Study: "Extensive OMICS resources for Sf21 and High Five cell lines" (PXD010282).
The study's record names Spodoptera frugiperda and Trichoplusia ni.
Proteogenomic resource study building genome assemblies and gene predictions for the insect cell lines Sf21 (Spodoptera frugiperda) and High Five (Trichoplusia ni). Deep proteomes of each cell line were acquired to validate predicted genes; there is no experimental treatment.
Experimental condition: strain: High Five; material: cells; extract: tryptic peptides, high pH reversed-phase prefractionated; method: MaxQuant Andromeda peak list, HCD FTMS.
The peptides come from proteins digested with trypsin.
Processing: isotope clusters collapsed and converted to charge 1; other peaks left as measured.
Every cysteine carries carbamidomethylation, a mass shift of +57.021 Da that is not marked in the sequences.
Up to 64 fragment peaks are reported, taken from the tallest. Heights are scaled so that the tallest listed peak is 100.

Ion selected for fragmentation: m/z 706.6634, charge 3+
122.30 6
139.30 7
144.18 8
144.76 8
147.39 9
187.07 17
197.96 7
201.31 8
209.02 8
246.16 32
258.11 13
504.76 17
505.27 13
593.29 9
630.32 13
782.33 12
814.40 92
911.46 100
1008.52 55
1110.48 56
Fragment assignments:
- b2, 187.07
- y2, 246.16
- b3, 258.11
- y10^2+, 504.76
- y6, 630.32
- y8, 814.40
- y9, 911.46
- y10, 1008.52
- b12, 1110.48
Interpretation: GEAAVASEHGSNPPPSPATDAR
ID confidence: 90%
Runners-up: n/a
Modifications: none; Theoretical neutral mass: 2116.9774 Da; Precursor error: -4.2 ppm; Share of listed intensity explained: 80%; Bonds covered: 7 of 21; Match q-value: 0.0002; Species: Trichoplusia ni; Order taken from the database: G1-E2, A4-N12, P15-S16, P17-D20, A21-R22